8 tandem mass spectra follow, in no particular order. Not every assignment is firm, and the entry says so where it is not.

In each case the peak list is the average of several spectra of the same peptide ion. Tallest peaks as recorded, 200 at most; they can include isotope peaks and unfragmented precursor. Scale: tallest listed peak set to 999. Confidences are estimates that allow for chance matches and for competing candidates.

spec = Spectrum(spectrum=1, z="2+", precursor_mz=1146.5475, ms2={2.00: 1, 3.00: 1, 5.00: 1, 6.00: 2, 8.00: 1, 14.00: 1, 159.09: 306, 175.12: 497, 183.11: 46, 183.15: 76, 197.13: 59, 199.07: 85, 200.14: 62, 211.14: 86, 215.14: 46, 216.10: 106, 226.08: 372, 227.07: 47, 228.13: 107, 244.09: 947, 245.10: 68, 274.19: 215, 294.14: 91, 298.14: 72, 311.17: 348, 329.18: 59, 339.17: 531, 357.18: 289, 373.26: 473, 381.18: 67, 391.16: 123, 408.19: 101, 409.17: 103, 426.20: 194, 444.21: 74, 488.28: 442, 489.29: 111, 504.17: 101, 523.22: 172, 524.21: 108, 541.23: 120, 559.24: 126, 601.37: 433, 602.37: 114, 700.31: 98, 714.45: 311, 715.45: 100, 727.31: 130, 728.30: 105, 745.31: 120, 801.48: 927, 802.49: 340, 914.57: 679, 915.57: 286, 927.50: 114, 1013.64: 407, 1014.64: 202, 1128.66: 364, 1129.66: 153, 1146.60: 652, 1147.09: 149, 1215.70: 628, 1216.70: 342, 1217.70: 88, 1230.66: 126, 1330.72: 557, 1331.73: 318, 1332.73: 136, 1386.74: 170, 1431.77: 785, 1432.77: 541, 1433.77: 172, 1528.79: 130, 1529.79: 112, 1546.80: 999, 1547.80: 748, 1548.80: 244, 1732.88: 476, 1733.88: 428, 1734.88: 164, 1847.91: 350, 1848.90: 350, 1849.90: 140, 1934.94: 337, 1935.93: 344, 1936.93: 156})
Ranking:
#1 EN(deam)LSDWDTDSDVLSLLDVVR	high, 99%
Share of listed intensity explained: 70%
Species: Escherichia coli
Peak labels: y1+ +R 175.12 | y2+ +V 274.19 | y3+ +V 373.26 | y4+ +D 488.28 | y5+ +L 601.37 | y6+ +L 714.45 | y7+ +S 801.48 | y8+ +L 914.57 | y9+ +V 1013.64 | y10+ +D 1128.66 | y11+ +S 1215.70 | y12+ +D 1330.72 | y13+ +T 1431.77 | y14+ +D 1546.80 | y15+ +W 1732.88 | y16+ +D 1847.91 | y17+ +S 1934.94 | y14-H2O+ 1528.79 | b2-H2O+ 227.07 | int(SDWD) 504.17 | Imm-W 159.09 | y4+ M+1 489.29 | y5+ M+1 602.37 | y6+ M+1 715.45 | y7+ M+1 802.49 | y8+ M+1 915.57 | y9+ M+1 1014.64 | y10+ M+1 1129.66 | y11+ M+1 1216.70 | y11+ M+2 1217.70 | y12+ M+1 1331.73 | y12+ M+2 1332.73 | y13+ M+1 1432.77 | y13+ M+2 1433.77 | y14-H2O+ M+1 1529.79 | y14+ M+1 1547.80 | y14+ M+2 1548.80 | y15+ M+1 1733.88 | y15+ M+2 1734.88 | y16+ M+1 1848.90 | y16+ M+2 1849.90 | y17+ M+1 1935.93 | y17+ M+2 1936.93

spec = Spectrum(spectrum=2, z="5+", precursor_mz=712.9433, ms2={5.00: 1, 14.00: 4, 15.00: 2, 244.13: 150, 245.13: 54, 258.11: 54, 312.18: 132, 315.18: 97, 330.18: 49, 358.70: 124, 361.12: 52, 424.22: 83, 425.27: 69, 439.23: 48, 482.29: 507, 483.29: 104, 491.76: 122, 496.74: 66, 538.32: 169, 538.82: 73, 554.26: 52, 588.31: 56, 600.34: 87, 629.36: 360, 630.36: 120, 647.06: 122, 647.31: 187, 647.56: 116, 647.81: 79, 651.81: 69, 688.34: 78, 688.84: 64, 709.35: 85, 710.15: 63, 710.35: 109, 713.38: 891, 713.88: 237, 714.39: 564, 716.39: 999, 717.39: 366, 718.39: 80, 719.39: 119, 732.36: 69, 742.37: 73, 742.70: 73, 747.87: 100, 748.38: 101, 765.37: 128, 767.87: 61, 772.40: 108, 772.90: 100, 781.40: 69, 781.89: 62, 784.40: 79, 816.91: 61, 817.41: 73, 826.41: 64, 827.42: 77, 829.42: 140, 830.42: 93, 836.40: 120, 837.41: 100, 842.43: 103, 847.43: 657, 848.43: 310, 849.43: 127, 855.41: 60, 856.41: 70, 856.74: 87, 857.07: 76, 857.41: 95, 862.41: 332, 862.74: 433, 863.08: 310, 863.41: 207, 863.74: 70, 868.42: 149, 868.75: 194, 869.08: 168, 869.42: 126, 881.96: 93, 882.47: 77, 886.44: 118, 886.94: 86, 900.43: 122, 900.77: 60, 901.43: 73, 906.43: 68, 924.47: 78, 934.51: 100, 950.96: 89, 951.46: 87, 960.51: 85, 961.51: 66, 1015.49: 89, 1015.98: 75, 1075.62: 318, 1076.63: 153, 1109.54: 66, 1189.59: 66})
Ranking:
#1 E(pyro)QKADMVAHVFHSVASKYDVM(ox)NDLMSFGIHR	fairly high, 90%
#2 E(pyro)QKADM(ox)VAHVFHSVASKYDVMNDLMSFGIHR	very low, 10%
Same sequence; the site is what is uncertain.
Share of listed intensity explained: 38%
Species: Escherichia coli
Peak labels (first sequence): y2+ +HR 312.18 | y3+ +I 425.27 | y4+ +G 482.29 | y5+ +F 629.36 | y5++ 315.18 | y6+ +S 716.39 | y6++ 358.70 | y7+ +M 847.43 | y7++ 424.22 | y8+ +L 960.51 | y10+ +ND 1189.59 | b4+ 439.23 | b5+ +D 554.26 | b8+ +MVA 855.41 | b9++ +H 496.74 | b12++ +VFH 688.34 | b14++ +SV 781.40 | b15++ +A 816.91 | b17++ +SK 924.47 | b19+++ +YD 709.35 | b20+++ +V 742.37 | a8+ 827.42 | int(LM) 245.13 | y4+ M+1 483.29 | y5+ M+1 630.36 | b12++ M+1 688.84 | y6+ M+1 717.39 | y6+ M+2 718.39 | b20+++ M+1 742.70 | b14++ M+1 781.89 | b15++ M+1 817.41 | y7+ M+1 848.43 | y7+ M+2 849.43 | y8+ M+1 961.51

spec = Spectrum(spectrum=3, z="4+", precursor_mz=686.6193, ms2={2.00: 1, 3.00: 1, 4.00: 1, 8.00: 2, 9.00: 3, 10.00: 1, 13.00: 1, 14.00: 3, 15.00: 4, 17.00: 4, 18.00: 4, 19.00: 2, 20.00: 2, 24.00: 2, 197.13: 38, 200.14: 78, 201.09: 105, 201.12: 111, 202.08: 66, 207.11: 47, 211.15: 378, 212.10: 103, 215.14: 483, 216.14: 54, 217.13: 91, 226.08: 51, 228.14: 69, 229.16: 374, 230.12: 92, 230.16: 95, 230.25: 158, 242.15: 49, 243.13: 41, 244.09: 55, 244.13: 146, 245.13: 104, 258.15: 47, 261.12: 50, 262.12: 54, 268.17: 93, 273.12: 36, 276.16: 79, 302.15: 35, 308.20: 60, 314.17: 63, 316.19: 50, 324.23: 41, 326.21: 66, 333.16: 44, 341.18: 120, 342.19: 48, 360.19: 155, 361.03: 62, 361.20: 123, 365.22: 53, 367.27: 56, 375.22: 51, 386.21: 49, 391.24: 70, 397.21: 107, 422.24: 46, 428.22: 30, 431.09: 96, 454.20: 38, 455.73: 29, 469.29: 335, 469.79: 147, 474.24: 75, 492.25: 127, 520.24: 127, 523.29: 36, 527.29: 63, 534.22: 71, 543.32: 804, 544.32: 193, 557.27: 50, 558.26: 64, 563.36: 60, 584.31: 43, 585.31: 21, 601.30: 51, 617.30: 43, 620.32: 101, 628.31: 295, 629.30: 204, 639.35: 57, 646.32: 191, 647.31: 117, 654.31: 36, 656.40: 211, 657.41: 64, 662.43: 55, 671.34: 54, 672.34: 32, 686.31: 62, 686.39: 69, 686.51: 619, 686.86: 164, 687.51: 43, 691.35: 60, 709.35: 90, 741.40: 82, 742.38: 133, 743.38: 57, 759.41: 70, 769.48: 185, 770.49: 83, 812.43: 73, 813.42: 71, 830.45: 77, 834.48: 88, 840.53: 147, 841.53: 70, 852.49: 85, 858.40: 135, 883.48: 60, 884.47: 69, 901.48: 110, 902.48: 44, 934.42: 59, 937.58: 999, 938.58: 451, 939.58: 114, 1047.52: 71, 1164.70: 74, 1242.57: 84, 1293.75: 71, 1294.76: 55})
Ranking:
#1 EALFNAIAAYASN(deam)IENLPALLPAVEK	fairly high, 95%
#2 EALFNAIAAYASNIEN(deam)LPALLPAVEK	very low, 5%
Same sequence; the site is what is uncertain.
Share of listed intensity explained: 57%
Species: Escherichia coli
Peak labels (first sequence): y2+ +EK 276.16 | y5+ +PAV 543.32 | y6+ +L 656.40 | y7+ +L 769.48 | y8+ +A 840.53 | y9+ +P 937.58 | y9++ 469.29 | y11+ +NL 1164.70 | y12+ +E 1293.75 | b2+ +EA 201.09 | b3+ +L 314.17 | b6+ +FNA 646.32 | b7+ +I 759.41 | b8+ +A 830.45 | b9+ +A 901.48 | y2-H2O+ 258.15 | b5-H2O+ 557.27 | b5-NH3+ 558.26 | b6-H2O+ 628.31 | b6-NH3+ 629.30 | b7-H2O+ 741.40 | b7-NH3+ 742.38 | b8-H2O+ 812.43 | b8-NH3+ 813.42 | b10-NH3+ 1047.52 | int(NL-CO) 200.14 | int(LP) 211.15 | int(IE-CO) 215.14 | int(EN-H2O) 226.08 | int(NL) 228.14 | int(IE) 243.13 | int(EN) 244.09 | int(FN) 262.12 | int(PAV) 268.17 | int(LLP) 324.23 | int(FNA) 333.16 | int(PAVE) 397.21 | int(PALLPA) 563.36 | int(IE-CO) M+1 216.14 | y9++ M+1 469.79 | y5+ M+1 544.32 | y6+ M+1 657.41 | b7-NH3+ M+1 743.38 | y7+ M+1 770.49 | y8+ M+1 841.53 | b9+ M+1 902.48 | y9+ M+1 938.58 | y9+ M+2 939.58 | y12+ M+1 1294.76

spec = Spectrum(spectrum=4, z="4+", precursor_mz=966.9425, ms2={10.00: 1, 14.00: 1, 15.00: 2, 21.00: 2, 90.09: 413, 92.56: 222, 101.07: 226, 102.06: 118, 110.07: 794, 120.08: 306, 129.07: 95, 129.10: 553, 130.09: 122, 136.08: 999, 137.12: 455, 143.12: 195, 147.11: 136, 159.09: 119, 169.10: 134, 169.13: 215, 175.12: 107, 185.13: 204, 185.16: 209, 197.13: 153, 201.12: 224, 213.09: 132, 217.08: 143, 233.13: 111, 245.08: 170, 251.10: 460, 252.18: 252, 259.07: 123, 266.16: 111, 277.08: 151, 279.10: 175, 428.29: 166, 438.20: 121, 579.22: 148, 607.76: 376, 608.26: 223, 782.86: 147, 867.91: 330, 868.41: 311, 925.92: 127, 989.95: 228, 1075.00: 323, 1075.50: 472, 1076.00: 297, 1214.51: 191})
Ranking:
#1 DYYHKGYATDIEM(ox)IGIEDGIVEFHRNNETTSCK	fairly high, 90%
Share of listed intensity explained: 67%
Species: Escherichia coli
Peak labels: y1+ +K 147.11 | y4+ +TSC 438.20 | y13++ 782.86 | y15++ +GI 867.91 | y17++ +ED 989.95 | y19++ +GI 1075.00 | b2+ +DY 279.10 | b4+ +YH 579.22 | b10+ 1214.51 | b10++ 607.76 | y1-H2O+ 129.10 | y1-NH3+ 130.09 | a2+ 251.10 | int(TD) 217.08 | int(ED) 245.08 | int(EM(ox)-H2O) 259.07 | int(HK) 266.16 | int(EM(ox)) 277.08 | Imm-E 102.06 | Imm-H 110.07 | Imm-F 120.08 | Imm-Y 136.08 | b10++ M+1 608.26 | y15++ M+1 868.41 | y19++ M+1 1075.50 | y19++ M+2 1076.00

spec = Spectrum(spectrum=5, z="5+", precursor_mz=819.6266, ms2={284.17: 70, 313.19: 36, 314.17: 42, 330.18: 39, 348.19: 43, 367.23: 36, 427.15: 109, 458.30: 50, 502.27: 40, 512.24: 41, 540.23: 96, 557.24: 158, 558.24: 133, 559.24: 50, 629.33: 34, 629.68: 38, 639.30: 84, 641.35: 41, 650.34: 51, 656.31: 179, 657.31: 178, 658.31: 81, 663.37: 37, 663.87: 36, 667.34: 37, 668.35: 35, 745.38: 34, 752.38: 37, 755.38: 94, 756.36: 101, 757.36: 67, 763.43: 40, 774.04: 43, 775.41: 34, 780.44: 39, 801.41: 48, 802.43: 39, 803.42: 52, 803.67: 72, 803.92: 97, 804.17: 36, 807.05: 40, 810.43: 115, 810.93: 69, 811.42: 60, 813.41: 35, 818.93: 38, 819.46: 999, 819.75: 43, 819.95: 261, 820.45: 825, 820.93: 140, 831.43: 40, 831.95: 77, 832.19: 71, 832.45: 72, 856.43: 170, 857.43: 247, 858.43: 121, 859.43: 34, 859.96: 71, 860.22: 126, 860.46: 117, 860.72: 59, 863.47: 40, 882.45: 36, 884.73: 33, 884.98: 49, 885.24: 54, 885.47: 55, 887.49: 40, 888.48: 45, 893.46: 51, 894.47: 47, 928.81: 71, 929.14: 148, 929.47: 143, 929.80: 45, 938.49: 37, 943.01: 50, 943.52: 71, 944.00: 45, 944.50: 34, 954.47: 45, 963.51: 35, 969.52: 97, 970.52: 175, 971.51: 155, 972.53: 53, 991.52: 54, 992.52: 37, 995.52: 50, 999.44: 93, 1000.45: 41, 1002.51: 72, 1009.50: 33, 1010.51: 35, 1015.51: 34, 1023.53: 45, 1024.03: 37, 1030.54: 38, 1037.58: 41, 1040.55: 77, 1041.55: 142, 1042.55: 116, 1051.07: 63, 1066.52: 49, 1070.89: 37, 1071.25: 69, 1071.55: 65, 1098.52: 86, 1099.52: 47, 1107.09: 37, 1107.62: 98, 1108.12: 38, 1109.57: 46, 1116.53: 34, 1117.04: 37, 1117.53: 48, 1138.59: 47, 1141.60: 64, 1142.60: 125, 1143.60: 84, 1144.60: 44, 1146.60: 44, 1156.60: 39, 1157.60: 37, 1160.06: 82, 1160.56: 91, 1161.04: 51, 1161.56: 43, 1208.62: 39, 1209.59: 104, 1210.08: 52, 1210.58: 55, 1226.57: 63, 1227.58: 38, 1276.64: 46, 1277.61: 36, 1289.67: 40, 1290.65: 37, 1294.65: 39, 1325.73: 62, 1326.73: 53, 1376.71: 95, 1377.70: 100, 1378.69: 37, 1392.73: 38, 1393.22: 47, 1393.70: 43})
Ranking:
#1 EAEDLVLIALN(deam)KPVGIVSTTEDGERDNIVDFVNHSKR	fairly high, 90%
Share of listed intensity explained: 17%
Species: Escherichia coli
Peak labels: y5+ 641.35 | y7+ +FV 887.49 | y8+ +D 1002.51 | y15++ 893.46 | y17++ +ED 1015.51 | y19++ +TT 1116.53 | y20++ +S 1160.06 | y21++ +V 1209.59 | y23++ +GI 1294.65 | y25++ +PV 1392.73 | y25+++ 928.81 | y29+++ 1071.25 | y31+++ +LI 1146.60 | y14-NH3++ 856.43 | b4-H2O+ 427.15 | b5-H2O+ 540.23 | b6-H2O+ 639.30 | b7-H2O+ 752.38 | y25+++ M+1 929.14 | y25+++ M+2 929.47 | y25+++ M+3 929.80 | y19++ M+1 1117.04 | y19++ M+2 1117.53 | y20++ M+1 1160.56 | y20++ M+2 1161.04 | y20++ M+3 1161.56 | y21++ M+1 1210.08 | y21++ M+2 1210.58 | y25++ M+1 1393.22 | y25++ M+2 1393.70

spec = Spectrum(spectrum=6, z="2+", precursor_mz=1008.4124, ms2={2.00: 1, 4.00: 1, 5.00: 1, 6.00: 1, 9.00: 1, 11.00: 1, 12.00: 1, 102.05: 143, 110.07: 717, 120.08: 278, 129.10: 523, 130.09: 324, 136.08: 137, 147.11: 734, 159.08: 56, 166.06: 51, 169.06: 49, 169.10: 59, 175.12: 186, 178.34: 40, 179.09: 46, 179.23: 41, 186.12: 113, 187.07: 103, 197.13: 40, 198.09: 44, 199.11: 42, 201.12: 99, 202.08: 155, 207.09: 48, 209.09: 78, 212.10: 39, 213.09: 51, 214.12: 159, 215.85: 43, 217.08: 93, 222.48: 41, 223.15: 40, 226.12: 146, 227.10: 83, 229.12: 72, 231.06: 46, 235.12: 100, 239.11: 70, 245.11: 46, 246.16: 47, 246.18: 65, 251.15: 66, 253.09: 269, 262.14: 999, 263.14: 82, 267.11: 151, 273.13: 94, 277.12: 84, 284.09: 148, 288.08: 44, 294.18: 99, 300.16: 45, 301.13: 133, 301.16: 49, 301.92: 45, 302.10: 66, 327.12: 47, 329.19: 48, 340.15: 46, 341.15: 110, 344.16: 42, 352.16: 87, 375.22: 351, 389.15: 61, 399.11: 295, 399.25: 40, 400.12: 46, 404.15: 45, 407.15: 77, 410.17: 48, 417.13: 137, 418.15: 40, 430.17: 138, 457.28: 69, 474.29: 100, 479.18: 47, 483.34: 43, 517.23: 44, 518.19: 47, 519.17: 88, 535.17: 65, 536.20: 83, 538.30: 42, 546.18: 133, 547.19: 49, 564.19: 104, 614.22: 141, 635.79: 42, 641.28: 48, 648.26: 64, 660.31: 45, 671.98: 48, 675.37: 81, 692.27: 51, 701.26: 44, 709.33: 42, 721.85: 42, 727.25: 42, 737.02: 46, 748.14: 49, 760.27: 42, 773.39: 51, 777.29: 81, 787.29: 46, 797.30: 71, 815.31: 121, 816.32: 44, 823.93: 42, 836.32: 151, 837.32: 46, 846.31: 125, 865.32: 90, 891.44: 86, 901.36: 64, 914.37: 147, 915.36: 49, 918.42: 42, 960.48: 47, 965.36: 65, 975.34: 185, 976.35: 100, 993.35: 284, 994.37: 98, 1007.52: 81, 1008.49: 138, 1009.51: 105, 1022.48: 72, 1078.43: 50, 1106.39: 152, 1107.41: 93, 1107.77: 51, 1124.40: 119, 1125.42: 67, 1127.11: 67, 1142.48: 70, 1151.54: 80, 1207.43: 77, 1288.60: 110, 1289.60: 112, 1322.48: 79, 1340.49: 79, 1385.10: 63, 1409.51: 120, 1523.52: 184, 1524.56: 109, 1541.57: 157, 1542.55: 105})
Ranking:
#1 EGN(deam)DFYHEMTDSN(deam)VIDK	high, 99%
Share of listed intensity explained: 51%
Species: Escherichia coli
Peak labels: y1+ +K 147.11 | y2+ +D 262.14 | y3+ +I 375.22 | y4+ +V 474.29 | b2+ +EG 187.07 | b3+ +N(deam) 302.10 | b4+ +D 417.13 | b5+ +F 564.19 | b6+ +Y 727.25 | b8+ +HE 993.35 | b9+ +M 1124.40 | y1-H2O+ 129.10 | y1-NH3+ 130.09 | y2-NH3+ 245.11 | b2-H2O+ 169.06 | b3-H2O+ 284.09 | b4-H2O+ 399.11 | b5-H2O+ 546.18 | b8-H2O+ 975.34 | b9-H2O+ 1106.39 | b10-H2O+ 1207.43 | a1+ 102.05 | a2+ 159.08 | a5+ 536.20 | a8+ 965.36 | int(ID-CO) 201.12 | int(TD) 217.08 | int(ID) 229.12 | int(N(deam)D) 231.06 | int(HE-CO) 239.11 | int(HE) 267.11 | int(YH-CO) 273.13 | int(GN(deam)D) 288.08 | int(YH) 301.13 | int(YHE) 430.17 | Imm-H 110.07 | Imm-F 120.08 | Imm-Y 136.08 | y2+ M+1 263.14 | b4-H2O+ M+1 400.12 | b5-H2O+ M+1 547.19 | b8-H2O+ M+1 976.35 | b8+ M+1 994.37 | b9-H2O+ M+1 1107.41

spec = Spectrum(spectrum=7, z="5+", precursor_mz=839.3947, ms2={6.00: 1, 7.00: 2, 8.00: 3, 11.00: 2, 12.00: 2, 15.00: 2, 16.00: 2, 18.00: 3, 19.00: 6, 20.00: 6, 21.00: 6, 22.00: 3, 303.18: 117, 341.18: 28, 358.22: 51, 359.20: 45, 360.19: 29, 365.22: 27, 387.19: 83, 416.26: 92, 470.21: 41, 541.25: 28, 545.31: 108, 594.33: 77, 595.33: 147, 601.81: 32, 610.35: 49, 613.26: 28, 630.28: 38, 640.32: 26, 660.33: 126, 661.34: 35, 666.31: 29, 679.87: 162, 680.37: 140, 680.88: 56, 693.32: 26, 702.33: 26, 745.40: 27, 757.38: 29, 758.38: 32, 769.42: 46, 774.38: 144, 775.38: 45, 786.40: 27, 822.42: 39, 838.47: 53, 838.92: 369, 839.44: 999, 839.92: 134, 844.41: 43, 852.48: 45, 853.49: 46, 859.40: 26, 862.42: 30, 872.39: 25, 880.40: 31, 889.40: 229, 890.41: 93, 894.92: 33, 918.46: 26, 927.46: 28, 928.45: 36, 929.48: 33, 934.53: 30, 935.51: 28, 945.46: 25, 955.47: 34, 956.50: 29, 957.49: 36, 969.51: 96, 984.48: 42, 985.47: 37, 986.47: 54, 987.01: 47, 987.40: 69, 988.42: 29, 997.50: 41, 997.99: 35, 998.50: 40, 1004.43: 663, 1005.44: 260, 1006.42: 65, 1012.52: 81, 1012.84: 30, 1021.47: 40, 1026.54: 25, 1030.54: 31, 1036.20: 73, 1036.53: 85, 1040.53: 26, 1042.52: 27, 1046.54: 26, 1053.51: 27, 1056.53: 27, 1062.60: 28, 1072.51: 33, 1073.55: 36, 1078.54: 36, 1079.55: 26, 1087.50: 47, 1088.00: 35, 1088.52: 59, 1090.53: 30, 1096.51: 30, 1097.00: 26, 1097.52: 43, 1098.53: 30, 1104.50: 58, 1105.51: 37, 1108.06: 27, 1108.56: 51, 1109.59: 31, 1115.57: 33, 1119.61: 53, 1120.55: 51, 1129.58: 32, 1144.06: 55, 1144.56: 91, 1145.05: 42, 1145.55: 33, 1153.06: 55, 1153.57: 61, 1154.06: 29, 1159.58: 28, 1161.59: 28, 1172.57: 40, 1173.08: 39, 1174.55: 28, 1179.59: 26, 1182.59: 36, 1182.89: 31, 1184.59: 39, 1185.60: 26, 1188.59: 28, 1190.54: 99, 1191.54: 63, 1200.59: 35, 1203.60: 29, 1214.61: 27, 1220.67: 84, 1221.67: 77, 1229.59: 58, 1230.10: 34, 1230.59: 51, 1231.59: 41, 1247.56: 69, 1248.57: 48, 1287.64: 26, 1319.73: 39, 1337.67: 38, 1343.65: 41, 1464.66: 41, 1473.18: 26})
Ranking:
#1 DSAINEGFN(deam)TAKPWADAVISNRPFAGNTGSVDDNDEIQR	medium, 70%
#2 DSAIN(deam)EGFNTAKPWADAVISNRPFAGNTGSVDDNDEIQR	very low, 10%
#3 DSAINEGFNTAKPWADAVISN(deam)RPFAGNTGSVDDNDEIQR	very low, 5%
Same sequence; the site is what is uncertain.
Species: Escherichia coli
Peak labels (first sequence): y2+ +QR 303.18 | y3+ +I 416.26 | y4+ +E 545.31 | y5+ +D 660.33 | y6+ +N 774.38 | y7+ +D 889.40 | y8+ +D 1004.43 | y10+ +SV 1190.54 | y11+ +G 1247.56 | y19+++ 702.33 | y20++ +S 1096.51 | y21++ +I 1153.06 | y31+++ 1120.55 | b4+ 387.19 | b6+ +NE 630.28 | b25++ 1337.67 | y7-NH3+ 872.39 | y8-NH3+ 987.40 | y20-H2O++ 1087.50 | y21-H2O++ 1144.06 | y21-NH3++ 1144.56 | y23-NH3++ 1229.59 | b6-NH3+ 613.26 | a4+ 359.20 | int(PWAD) 470.21 | int(PWADA) 541.25 | int(PWADAV) 640.32 | y5+ M+1 661.34 | y6+ M+1 775.38 | y7+ M+1 890.41 | y8-NH3+ M+1 988.42 | y8+ M+1 1005.44 | y20-H2O++ M+1 1088.00 | y20++ M+1 1097.00 | y20++ M+2 1097.52 | y21-NH3++ M+1 1145.05 | y21-NH3++ M+2 1145.55 | y21++ M+1 1153.57 | y21++ M+2 1154.06 | y10+ M+1 1191.54 | y23-NH3++ M+1 1230.10 | y23-NH3++ M+2 1230.59 | y11+ M+1 1248.57

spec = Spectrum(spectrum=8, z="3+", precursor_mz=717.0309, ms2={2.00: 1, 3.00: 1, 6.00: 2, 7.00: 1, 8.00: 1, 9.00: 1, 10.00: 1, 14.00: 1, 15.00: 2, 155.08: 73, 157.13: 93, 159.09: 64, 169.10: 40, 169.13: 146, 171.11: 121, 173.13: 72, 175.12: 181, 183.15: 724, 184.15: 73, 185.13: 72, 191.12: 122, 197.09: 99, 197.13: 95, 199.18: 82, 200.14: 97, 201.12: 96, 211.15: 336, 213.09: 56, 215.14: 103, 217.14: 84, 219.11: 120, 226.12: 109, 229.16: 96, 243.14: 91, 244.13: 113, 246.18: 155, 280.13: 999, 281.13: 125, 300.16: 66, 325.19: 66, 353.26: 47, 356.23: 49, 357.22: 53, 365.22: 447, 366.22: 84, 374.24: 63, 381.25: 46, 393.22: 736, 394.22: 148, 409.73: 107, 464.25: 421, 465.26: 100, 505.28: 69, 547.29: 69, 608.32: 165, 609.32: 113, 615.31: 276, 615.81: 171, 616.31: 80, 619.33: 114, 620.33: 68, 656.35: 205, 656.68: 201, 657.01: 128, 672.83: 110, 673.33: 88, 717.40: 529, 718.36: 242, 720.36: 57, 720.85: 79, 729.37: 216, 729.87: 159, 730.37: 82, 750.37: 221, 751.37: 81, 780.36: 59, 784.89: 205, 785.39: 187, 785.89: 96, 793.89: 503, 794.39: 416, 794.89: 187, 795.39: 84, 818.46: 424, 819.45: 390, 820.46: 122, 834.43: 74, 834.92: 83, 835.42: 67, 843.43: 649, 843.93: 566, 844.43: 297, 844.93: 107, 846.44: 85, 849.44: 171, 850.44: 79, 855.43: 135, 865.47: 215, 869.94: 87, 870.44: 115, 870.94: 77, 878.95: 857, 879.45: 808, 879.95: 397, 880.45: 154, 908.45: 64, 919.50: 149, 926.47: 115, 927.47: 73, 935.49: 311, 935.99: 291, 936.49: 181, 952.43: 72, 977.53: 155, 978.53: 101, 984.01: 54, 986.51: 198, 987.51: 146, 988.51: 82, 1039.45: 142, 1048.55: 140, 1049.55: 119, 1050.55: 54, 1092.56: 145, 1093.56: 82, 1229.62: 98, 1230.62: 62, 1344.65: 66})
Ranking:
#1 E(pyro)APLAVELDHDKVMNMQVK	high, 99%
Share of listed intensity explained: 73%
Peak labels: y2+ +VK 246.18 | y3+ +Q 374.24 | y4+ +M 505.28 | y5+ +N 619.33 | y6+ +M 750.37 | y7+ +V 849.44 | y8+ +K 977.53 | y9+ +D 1092.56 | y10+ +H 1229.62 | y10++ 615.31 | y11+ +D 1344.65 | y11++ 672.83 | y12++ +L 729.37 | y13++ +E 793.89 | y14++ +V 843.43 | y15++ +A 878.95 | y16++ +L 935.49 | y17++ +P 984.01 | y17+++ 656.35 | b3+ +E(pyro)AP 280.13 | b4+ +L 393.22 | b5+ +A 464.25 | y2-NH3+ 229.16 | y3-H2O+ 356.23 | y3-NH3+ 357.22 | y13-H2O++ 784.89 | y14-H2O++ 834.43 | y14-NH3++ 834.92 | y15-H2O++ 869.94 | y15-NH3++ 870.44 | a2+ 155.08 | a4+ 365.22 | int(LA-CO) 157.13 | int(AP) 169.10 | int(AV) 171.11 | int(PL-CO) 183.15 | int(LA) 185.13 | int(PL) 211.15 | int(EL-CO) 215.14 | int(EL) 243.14 | int(DK) 244.13 | int(AVE) 300.16 | int(PLAV) 381.25 | int(PL-CO) M+1 184.15 | b3+ M+1 281.13 | a4+ M+1 366.22 | b4+ M+1 394.22 | b5+ M+1 465.26 | y10++ M+1 615.81 | y10++ M+2 616.31 | y5+ M+1 620.33 | y17+++ M+1 656.68 | y17+++ M+2 657.01 | y11++ M+1 673.33 | y12++ M+1 729.87 | y12++ M+2 730.37 | y6+ M+1 751.37 | y13-H2O++ M+1 785.39 | y13-H2O++ M+2 785.89 | y13++ M+1 794.39 | y13++ M+2 794.89 | y13++ M+3 795.39 | y14-NH3++ M+1 835.42 | y14++ M+1 843.93 | y14++ M+2 844.43 | y14++ M+3 844.93 | y7+ M+1 850.44 | y15-NH3++ M+1 870.94 | y15++ M+1 879.45 | y15++ M+2 879.95 | y15++ M+3 880.45 | y16++ M+1 935.99 | y16++ M+2 936.49 | y8+ M+1 978.53 | y9+ M+1 1093.56 | y10+ M+1 1230.62

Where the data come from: Biological source: Escherichia coli. The data were collected using HCD fragmentation.